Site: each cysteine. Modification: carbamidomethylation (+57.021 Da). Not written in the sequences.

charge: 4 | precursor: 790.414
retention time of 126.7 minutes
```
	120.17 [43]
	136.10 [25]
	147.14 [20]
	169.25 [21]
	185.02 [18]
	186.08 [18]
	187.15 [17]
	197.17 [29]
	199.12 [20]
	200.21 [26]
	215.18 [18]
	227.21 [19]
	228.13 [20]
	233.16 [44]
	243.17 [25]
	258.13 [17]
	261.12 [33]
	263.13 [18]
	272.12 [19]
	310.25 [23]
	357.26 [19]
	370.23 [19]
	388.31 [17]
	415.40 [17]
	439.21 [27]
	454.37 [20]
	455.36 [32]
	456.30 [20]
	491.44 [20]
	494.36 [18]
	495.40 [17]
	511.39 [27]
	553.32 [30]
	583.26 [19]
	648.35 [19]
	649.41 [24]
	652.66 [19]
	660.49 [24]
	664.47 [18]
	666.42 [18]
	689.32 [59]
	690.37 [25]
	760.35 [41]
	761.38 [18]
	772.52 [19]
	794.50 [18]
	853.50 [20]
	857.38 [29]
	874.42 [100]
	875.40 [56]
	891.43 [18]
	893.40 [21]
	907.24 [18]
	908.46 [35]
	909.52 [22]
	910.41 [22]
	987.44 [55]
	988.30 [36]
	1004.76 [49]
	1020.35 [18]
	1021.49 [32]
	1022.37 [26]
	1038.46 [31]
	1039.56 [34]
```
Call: FLYDTNVGAGLPVIENLQNLLNAGDELQK (prob. 90%)
Mods: none; Calculated monoisotopic mass: 3157.6295 Da; Intensity explained: 48%; Bonds covered: 11 of 28; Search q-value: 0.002
Peak assignments:
  874.42 y8
  689.32 y6
  875.40 y8 isotope
  987.44 y9
  1004.76 y18 2+
  233.16 a2
  120.17 imm. F
  760.35 y7
  988.30 y9 isotope
  261.12 b2
  1038.46 b10
  857.38 y8-NH3
  136.10 imm. Y
  690.37 y6 isotope
  243.17 b2-H2O
  910.41 b8
  893.40 b8-NH3
  147.14 y1
  853.50 b7
  370.23 y3-H2O
  494.36 y9 2+
  761.38 y7 isotope
  388.31 y3
  258.13 y2-NH3

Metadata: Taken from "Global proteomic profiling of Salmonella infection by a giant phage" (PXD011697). Conditions of this sample: organism: Salmonella enterica serovar Typhimurium; material: cells; medium: M9CA medium with glucose. Digestion enzyme: trypsin. Spectra from Orbitrap Fusion Lumos. Fragment m/z values are accurate only to about 0.5.